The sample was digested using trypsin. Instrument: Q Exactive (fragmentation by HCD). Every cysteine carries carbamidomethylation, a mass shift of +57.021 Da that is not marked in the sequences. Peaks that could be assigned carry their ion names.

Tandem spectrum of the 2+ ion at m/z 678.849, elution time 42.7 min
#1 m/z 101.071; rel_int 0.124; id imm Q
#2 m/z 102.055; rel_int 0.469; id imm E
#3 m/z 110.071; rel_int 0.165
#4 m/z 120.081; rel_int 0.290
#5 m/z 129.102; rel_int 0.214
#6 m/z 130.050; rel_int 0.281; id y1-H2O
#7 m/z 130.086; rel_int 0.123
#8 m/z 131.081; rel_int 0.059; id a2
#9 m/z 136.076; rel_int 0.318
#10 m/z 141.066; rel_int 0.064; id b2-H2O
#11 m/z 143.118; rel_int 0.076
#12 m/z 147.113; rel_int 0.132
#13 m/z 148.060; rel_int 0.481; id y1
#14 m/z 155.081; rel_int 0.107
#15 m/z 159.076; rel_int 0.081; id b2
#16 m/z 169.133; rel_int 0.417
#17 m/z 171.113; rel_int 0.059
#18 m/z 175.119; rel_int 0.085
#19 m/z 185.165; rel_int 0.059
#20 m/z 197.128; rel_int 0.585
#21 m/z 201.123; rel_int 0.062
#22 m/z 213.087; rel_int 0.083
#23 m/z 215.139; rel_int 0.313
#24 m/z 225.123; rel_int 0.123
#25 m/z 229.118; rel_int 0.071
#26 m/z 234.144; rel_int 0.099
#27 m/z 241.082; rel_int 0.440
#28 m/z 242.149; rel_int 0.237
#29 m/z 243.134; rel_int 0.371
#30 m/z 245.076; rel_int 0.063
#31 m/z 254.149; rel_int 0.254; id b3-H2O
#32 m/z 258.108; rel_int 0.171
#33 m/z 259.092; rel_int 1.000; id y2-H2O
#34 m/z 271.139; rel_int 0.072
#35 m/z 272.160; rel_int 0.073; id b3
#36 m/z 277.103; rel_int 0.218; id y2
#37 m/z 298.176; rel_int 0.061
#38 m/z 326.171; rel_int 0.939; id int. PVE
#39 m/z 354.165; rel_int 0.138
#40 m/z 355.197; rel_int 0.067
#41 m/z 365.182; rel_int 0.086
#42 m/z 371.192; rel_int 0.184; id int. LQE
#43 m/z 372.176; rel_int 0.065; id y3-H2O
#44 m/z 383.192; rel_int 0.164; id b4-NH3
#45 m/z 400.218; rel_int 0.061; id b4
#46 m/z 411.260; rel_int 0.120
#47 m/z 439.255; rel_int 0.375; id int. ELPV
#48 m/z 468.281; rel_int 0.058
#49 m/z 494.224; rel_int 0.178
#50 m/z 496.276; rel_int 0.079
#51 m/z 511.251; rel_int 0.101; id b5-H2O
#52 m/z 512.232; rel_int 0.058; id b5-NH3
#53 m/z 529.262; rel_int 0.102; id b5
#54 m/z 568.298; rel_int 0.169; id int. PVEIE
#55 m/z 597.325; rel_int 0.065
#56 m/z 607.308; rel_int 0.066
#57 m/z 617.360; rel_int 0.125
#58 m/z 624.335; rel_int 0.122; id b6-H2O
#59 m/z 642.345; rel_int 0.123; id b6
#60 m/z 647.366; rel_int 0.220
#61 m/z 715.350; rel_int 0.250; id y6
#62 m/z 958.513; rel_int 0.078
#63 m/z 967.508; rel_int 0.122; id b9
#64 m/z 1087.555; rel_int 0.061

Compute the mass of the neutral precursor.
A neutral mass of 1355.683 Da follows from (m/z − 1.00728) × 2.

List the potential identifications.
- GTLQELPVEIEE, near certain

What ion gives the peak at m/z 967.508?
At m/z 967.508 the ion is b9, which denotes the first 9 residues (GTLQELPVE), charge 1+.

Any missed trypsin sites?
None were missed.

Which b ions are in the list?
b2, b3, b4, b5, b6 and b9.